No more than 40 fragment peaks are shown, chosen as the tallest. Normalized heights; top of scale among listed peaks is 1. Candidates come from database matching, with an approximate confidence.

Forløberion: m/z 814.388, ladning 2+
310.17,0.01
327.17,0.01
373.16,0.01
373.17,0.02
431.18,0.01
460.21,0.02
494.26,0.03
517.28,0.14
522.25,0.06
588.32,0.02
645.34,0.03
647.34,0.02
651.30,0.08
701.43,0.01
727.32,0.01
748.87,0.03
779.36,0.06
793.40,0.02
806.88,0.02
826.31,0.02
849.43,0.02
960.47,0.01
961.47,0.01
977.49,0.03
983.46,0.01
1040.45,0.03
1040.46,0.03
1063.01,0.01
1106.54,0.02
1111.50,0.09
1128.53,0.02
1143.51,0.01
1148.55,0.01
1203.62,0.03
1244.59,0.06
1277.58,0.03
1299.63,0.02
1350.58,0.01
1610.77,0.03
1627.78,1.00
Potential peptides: no reliable match

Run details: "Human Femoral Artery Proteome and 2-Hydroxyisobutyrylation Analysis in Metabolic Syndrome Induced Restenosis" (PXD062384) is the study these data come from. Organism(s): Homo sapiens. The proteins underwent trypsin digestion. MS used: timsTOF Pro. These are deconvoluted peaks, so an ion of higher charge, the precursor included, can appear at its 1+ m/z.